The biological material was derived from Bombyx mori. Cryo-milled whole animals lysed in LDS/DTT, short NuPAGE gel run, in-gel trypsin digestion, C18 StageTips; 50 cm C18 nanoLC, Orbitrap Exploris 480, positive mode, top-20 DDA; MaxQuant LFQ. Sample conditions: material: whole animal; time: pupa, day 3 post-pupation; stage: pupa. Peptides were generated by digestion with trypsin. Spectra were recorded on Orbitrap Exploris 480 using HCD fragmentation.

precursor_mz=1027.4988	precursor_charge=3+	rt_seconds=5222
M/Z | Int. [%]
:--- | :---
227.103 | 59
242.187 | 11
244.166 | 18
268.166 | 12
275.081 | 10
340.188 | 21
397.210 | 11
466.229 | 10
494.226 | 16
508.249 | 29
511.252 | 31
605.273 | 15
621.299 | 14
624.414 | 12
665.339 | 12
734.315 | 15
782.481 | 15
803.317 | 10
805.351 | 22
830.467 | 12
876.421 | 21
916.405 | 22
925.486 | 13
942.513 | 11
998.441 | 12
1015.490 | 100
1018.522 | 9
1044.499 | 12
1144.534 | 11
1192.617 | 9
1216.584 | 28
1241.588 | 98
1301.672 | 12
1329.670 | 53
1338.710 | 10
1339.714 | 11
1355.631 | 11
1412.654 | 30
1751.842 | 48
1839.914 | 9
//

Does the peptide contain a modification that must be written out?
Yes - carbamidomethylation on C9, carbamidomethylation on C10 and carbamidomethylation on C24.

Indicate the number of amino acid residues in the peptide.
It contains 28 residues.

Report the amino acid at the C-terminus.
Lysine, written K.

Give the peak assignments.
internal PE (227.10), internal LK (242.19), y(2) (244.17), b(3)-18 (268.17), internal C(cam)N (275.08), internal IPE (340.19), internal PELG (397.21), y(9)(2+) (508.25), internal PELGN (511.25), y(5) (605.27), y(11)(2+) (621.30), b(6) (624.41), b(12)(2+) (665.34), y(6) (734.32), b(8) (782.48), y(7) (805.35), y(16)(2+) (876.42), b(9)-17 (925.49), b(9) (942.51), y(9) (1015.49), y(10) (1144.53), b(11) (1216.58), y(11) (1241.59), a(12) (1301.67), b(12) (1329.67), y(12) (1355.63), y(13) (1412.65), y(16) (1751.84), b(17) (1839.91)

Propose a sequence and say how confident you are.
ATLKPISAC(cam)C(cam)NIPELGNPEPLAEC(cam)SNPK
ID confidence: very high

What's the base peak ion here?
m/z 1015.490: y(9), the last 9 residues (PLAECSNPK), charge 1+.

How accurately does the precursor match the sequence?
Since the calculated m/z is 1027.4998, the error works out to -1.0 ppm.

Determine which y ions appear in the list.
y2, y5, y6, y7, y9, y10, y11, y12, y13 and y16.